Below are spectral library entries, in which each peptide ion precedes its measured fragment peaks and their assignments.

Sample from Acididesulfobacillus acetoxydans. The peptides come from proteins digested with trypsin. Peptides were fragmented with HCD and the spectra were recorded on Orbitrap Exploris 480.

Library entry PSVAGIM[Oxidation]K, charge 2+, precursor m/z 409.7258
(110.072,18)
(120.081,19)
(129.103,48) y1-18
(136.077,9)
(147.114,17) y1
(157.098,48) a2
(167.082,27) b2-18
(175.120,20)
(183.078,11)
(185.093,64) b2
(201.125,29)
(219.151,11)
(230.151,15) y2-64
(266.151,19) b3-18
(272.173,8)
(284.162,14) b3
(294.149,37) y2
(296.193,9)
(347.149,8)
(377.728,39) precursor-64(2+)
(389.188,8) internal AGIM[Oxidation]
(394.211,12) b5-18
(400.258,23) y4-64
(402.217,9)
(443.780,11)
(464.255,27) y4
(471.299,34)
(494.219,9)
(500.327,16)
(525.304,10) b6
(535.293,66) y5
(570.364,36) y6-64
(571.320,16)
(586.403,15)
(629.415,9)
(634.363,47) y6
(635.358,12)
(657.395,76) y7-64
(721.395,100) y7
(758.457,15)
How sure: very strong, 99%

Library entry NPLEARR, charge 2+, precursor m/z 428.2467
(110.072,10)
(112.087,10) R-17 immonium
(129.103,69)
(175.120,74) y1
(181.098,11)
(183.150,12)
(184.109,10) a2
(212.103,13) b2
(308.162,9) b3-17
(325.188,10) b3
(362.712,26) y6-17(2+)
(363.230,13)
(371.224,67) y6(2+)
(381.699,10)
(385.260,41)
(390.211,10)
(398.725,11)
(402.263,15) y3
(402.706,13)
(410.234,14)
(410.726,11)
(411.220,28)
(418.746,100)
(419.733,89) precursor-17(2+)
(444.715,15)
(499.302,18)
(500.303,25)
(514.275,26) y4-17
(524.282,10)
(531.304,20) y4
(598.269,13)
(614.333,12)
(627.372,15) y5-17
(628.398,18)
(644.389,13) y5
(658.430,12)
(681.372,15) b6
(699.386,15)
(701.415,15)
(727.425,11)
How sure: very strong, 98%

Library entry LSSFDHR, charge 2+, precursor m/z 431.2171
(120.081,10) F immonium
(125.108,5)
(143.118,10)
(155.119,7)
(173.129,37) a2
(175.120,23) y1
(183.114,8) b2-18
(187.073,5)
(201.124,19) b2
(207.114,9)
(215.140,8)
(244.094,5)
(261.124,7)
(270.145,6) b3-18
(311.175,5)
(312.179,100) y2
(322.153,12) y5-18(2+)
(331.159,22) y5(2+)
(357.165,7)
(365.668,6) y6-18(2+)
(374.674,26) y6(2+)
(427.208,15) y3
(492.262,5)
(499.301,8)
(506.302,20)
(540.710,5)
(563.301,13)
(574.278,21) y4
(590.244,5)
(593.312,6)
(612.390,7)
(661.309,70) y5
(676.393,16)
(692.378,11)
(699.418,8)
(712.317,6)
(730.331,10) y6-18
(731.322,7) y6-17
(748.341,96) y6
(763.416,14)
How sure: very strong, 99%

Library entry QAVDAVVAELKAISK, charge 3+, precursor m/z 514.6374
(104.257,10)
(129.103,30) y1-18
(143.118,18) internal AV-28
(147.114,18) y1
(155.082,19)
(171.114,14) internal AV
(172.109,18) a2
(183.077,10) b2-17
(187.073,13) internal DA
(215.103,22) internal VD
(216.136,10) y2-18
(234.146,22) y2
(254.152,24)
(282.148,10) b3-17
(286.144,38) internal AVD
(286.181,9)
(397.176,16) b4-17
(418.269,22) y4
(430.270,32) y8(2+)
(442.264,9)
(467.230,33) b5-18
(468.223,24)
(479.804,69) y9(2+)
(485.235,15) b5
(498.833,10)
(508.634,86) precursor-18(3+)
(529.337,24) y10(2+)
(546.363,26) y5
(564.855,22) y11(2+)
(565.357,23) y11(2+) iso1
(566.298,62) b6-18
(622.375,53) y12(2+)
(626.390,10)
(659.448,22) y6
(665.363,20) b7-18
(671.902,10) y13(2+)
(672.917,9)
(788.495,37) y7
(859.527,100) y8
(958.601,52) y9
How sure: very strong, 99%